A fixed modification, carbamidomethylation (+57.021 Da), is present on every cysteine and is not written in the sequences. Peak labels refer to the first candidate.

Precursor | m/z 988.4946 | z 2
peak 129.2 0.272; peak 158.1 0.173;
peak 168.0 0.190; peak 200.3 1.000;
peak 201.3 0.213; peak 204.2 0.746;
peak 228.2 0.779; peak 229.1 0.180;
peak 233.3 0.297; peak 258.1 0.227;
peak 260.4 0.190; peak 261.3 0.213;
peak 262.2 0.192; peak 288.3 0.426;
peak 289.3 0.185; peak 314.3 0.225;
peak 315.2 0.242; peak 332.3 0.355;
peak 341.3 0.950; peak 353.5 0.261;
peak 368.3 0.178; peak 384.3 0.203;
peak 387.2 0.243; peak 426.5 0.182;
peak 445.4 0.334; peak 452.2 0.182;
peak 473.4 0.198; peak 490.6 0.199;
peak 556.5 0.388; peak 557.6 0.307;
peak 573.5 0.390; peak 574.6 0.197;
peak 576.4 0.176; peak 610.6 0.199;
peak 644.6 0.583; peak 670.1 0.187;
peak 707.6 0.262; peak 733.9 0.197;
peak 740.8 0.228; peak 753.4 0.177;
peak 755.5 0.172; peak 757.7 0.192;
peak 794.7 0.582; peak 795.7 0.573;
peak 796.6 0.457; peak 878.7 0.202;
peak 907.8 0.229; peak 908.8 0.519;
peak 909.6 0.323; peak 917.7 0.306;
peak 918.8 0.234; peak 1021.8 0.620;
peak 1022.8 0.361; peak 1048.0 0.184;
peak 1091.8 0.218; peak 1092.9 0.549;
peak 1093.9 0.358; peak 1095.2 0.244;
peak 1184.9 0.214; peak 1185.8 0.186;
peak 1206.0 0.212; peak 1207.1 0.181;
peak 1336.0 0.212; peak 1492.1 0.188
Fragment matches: 288.3 y2 +LR; 490.6 y4 +SD; 707.6 y6 +GC; 794.7 y7 +S; 907.8 y8 +I; 1091.8 y10 +AL; 258.1 b3 +GSL; 315.2 b4 +G; 644.6 b7 +AEE; 473.4 y4-NH3; 368.3 b5-H2O; 755.5 b8-NH3
Putative IDs:
1) GSLGAEEQLALISGCSDLR, probability 0.99
Mods: only the fixed ones | Theoretical neutral mass: 1974.9681 Da | Matched intensity: 18% | Cleavages seen: 9 of 18 | Measured neutral mass: 1974.975 Da | Stretches of unproven order: G1-L3, A5-E7, Q8-L9, A10-L11, G14-C15, S16-D17, L18-R19

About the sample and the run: Sampled organism(s): Sus scrofa domesticus. The sample: strain: Yorkshire; material: seminal plasma extracellular vesicles; extract: ultracentrifugation-isolated vesicles, urea lysis, FASP trypsin digest. Proteolysis: trypsin. The mass spectrometer used was Orbitrap Fusion, with HCD as the fragmentation method. Fragment tolerance: 0.5 m/z.